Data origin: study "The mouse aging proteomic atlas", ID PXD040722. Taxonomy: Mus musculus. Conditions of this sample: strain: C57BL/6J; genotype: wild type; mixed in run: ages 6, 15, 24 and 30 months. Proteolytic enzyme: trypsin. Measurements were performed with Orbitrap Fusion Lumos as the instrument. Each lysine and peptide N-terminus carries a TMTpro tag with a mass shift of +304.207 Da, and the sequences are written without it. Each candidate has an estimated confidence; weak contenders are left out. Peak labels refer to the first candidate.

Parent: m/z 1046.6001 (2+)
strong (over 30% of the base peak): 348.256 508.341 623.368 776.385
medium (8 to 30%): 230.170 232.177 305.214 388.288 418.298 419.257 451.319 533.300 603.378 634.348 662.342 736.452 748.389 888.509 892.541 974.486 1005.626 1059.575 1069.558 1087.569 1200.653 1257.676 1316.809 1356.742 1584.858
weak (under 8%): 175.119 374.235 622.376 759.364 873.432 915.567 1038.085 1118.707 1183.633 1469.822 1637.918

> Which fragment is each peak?
- 508.341: y2+
- 623.368: y3+
- 776.385: b4+
- 892.541: y6+
- 451.319: y1+
- 1200.653: b8+
- 305.214: whole tag
- 1087.569: b7+
- 974.486: b6+
- 736.452: y4+
- 662.342: b3+
- 533.300: b2+
- 1257.676: b9+
- 1316.809: y10+
- 1005.626: y7+
- 419.257: b1+
- 1356.742: b10+
- 1069.558: b7-H2O+
- 1584.858: b12+
- 1059.575: a7+
- 634.348: a3+
- 748.389: a4+
- 1183.633: b8-NH3+
- 1038.085: p-NH3++
- 873.432: b5+
- 1469.822: b11+
- 759.364: b4-NH3+
- 1118.707: y8+

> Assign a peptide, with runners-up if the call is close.
NNENPTLLGVLN(deam)GK
Confidence in the match: near certain, 99%

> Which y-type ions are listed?
y1, y2, y3, y4, y6, y7, y8 and y10.

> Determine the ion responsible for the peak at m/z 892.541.
m/z 892.541 is due to y6+, that is, the last 6 residues (GVLNGK), charge 1+.

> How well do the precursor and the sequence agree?
The theoretical value, m/z 1046.5983, yields a relative error of +1.7 ppm.